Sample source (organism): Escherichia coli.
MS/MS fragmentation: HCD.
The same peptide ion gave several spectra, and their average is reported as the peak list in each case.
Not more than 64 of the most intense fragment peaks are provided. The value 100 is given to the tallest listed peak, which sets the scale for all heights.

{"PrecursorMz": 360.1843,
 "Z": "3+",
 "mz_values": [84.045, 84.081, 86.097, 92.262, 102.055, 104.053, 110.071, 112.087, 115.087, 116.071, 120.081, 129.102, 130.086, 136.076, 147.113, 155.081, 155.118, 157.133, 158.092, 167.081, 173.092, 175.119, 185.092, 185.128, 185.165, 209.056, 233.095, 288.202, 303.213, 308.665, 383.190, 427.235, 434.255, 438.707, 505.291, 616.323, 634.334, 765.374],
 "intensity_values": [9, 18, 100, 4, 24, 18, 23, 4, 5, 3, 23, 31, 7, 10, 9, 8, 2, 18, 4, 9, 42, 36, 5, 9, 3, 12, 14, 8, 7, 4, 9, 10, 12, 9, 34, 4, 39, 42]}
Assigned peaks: 175.12 = y1 +R, 303.21 = y2 +K, 434.26 = y3 +M, 505.29 = y4 +A, 634.33 = y5 +E, 765.37 = y6 +M, 383.19 = y6^2+, 185.13 = b2 +IA, 158.09 = y1-17, 616.32 = y5-18, 308.67 = y5-18^2+, 438.71 = y7-18^2+, 157.13 = a2, 84.05 = E-18 immonium, 84.08 = K-17 immonium, 86.10 = L/I immonium, 102.06 = E immonium, 104.05 = M immonium, 112.09 = R-17 immonium
Hits:
1. IAEMEAMKR: almost certain
PTMs: none; Molecular formula: C44H79N13O14S2; Bond coverage: 7 of 8; Source protein: Methyl-accepting chemotaxis protein III (trg, P05704); Taxon: Escherichia coli; Residues whose order the peaks leave open: I1-A2